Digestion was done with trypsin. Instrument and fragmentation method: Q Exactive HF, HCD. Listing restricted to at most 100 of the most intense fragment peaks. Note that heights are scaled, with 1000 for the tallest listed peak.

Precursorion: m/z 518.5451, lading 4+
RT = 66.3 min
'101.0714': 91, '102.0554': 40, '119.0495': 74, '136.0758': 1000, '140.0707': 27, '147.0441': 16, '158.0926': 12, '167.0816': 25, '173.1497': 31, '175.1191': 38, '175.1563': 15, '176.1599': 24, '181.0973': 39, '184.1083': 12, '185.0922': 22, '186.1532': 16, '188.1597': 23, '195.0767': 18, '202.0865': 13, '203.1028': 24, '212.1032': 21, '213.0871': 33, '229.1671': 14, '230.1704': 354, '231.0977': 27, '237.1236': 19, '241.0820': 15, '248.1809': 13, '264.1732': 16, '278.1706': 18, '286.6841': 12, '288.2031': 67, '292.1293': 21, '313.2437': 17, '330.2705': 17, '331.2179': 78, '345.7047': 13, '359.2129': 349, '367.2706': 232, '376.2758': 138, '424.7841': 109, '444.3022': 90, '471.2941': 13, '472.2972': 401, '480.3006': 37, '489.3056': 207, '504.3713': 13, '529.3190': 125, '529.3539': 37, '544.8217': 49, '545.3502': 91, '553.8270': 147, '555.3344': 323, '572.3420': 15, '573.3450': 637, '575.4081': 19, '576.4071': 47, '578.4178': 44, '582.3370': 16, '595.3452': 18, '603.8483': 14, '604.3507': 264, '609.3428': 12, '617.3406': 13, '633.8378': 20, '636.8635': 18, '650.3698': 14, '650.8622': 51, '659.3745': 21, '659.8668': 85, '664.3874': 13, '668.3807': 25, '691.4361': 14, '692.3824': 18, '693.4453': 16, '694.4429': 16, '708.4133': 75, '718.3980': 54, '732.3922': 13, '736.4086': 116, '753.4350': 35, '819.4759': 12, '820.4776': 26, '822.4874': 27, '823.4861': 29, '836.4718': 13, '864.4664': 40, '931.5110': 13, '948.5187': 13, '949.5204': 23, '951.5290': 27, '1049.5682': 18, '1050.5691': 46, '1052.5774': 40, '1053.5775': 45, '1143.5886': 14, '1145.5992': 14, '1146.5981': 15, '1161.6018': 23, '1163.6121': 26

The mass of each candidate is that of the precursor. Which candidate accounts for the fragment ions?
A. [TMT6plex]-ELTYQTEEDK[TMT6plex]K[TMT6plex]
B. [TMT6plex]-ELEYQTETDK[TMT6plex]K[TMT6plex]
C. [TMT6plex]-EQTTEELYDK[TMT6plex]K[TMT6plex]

Final answer: A, [TMT6plex]-ELTYQTEEDK[TMT6plex]K[TMT6plex]. b and y ions matched to peaks: 12 for A, 5 for B and 4 for C.

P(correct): 0.99
Fragment matches: 136.0758 imm. Y, 573.3450 b3, 472.2972 b2, 230.1704 intact tag, 359.2129 b1, 555.3344 b3-18, 604.3507 y6^2+, 367.2706 y2^2+, 489.3056 y4^2+, 553.8270 y5^2+, 376.2758 y1, 736.4086 b4, 424.7841 y3^2+, 101.0714 imm. Q, 545.3502 a3, 444.3022 a2, 659.8668 y7-17^2+, 331.2179 a1, 708.4133 a4, 718.3980 b4-18, 544.8217 y5-18^2+, 864.4664 b5, 102.0554 imm. E, 480.3006 y4-18^2+, 213.0871 internal TE-18, 231.0977 internal TE, 668.3807 y7^2+, 203.1028 internal TE-28, 659.3745 y7-18^2+, 292.1293 internal YQ, 595.3452 y6-18^2+, 836.4718 a5